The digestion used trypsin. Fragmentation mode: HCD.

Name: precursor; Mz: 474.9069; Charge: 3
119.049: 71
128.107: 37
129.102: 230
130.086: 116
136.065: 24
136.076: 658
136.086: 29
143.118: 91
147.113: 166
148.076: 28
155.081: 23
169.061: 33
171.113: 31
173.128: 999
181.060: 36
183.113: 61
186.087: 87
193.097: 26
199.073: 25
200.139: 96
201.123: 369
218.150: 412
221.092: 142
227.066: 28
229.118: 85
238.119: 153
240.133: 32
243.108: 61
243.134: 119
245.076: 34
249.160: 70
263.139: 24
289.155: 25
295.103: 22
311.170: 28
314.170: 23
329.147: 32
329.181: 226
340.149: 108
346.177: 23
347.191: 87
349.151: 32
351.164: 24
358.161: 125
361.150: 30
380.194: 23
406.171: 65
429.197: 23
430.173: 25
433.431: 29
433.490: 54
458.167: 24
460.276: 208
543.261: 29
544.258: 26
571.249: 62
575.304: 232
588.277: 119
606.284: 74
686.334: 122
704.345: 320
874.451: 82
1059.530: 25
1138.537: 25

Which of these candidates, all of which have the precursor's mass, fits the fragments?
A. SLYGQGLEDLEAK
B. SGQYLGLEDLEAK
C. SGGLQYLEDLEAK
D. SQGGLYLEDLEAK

Chosen: A (SLYGQGLEDLEAK). Ion matches (b and y): 10 for A, 8 for B, 7 for C and 7 for D.

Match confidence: 0.99
Labelled peaks: 173.128 [a2], 136.076 [immonium Y], 218.150 [y2], 201.123 [b2], 704.345 [y6], 575.304 [y5], 129.102 [y1-18], 329.181 [y3-18], 460.276 [y4], 147.113 [y1], 221.092 [internal YG], 358.161 [internal LED], 686.334 [y6-18], 588.277 [b6-18], 243.134 [internal LE], 130.086 [y1-17], 340.149 [internal LED-18], 200.139 [y2-18], 143.118 [internal GL-28], 186.087 [internal GQ], 347.191 [y3], 229.118 [internal DL], 874.451 [y8], 606.284 [b6], 406.171 [internal YGQG], 243.108 [internal GQG], 183.113 [b2-18], 245.076 [internal ED], 349.151 [internal YGQ], 171.113 [internal GL], 227.066 [internal ED-18], 193.097 [internal YG-28], 1059.530 [y10], 314.170 [internal LEA], 429.197 [internal DLEA], 346.177 [b3-18]